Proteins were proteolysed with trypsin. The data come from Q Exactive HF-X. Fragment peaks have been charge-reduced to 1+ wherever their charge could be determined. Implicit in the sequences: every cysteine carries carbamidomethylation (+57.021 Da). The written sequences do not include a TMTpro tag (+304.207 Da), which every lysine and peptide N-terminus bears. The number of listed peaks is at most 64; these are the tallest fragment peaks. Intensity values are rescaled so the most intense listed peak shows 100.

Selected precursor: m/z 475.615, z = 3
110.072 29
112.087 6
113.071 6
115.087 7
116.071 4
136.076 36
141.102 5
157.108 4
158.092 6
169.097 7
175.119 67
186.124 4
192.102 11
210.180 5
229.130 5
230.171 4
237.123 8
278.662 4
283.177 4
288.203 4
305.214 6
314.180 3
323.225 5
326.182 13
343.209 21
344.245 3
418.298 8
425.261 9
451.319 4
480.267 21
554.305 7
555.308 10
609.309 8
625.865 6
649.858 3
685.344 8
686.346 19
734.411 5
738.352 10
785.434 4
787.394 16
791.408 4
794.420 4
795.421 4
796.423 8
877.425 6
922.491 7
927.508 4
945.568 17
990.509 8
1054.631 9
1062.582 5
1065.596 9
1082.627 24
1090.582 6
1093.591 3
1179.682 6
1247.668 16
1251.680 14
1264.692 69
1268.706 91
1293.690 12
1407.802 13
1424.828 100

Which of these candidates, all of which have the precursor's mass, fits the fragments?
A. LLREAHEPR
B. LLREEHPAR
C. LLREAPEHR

Candidate B.

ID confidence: 99%
Matched peaks: y1+ 175.119, y3+ 343.209, y4+ 480.267, y5+ 609.309, y6+ 738.352, b1+ 418.298, b3++ 344.245, b5+ 945.568, b6+ 1082.627, b7+ 1179.682, b8++ 625.865, y1-H2O+ 157.108, y1-NH3+ 158.092, y2-NH3+ 229.130, y3-NH3+ 326.182, y7-NH3+ 877.425, y8-NH3+ 990.509, b6-NH3+ 1065.596, a6+ 1054.631, prec+ 1424.828, Imm-H 110.072, Imm-R-NH3 112.087, tag ion 305.214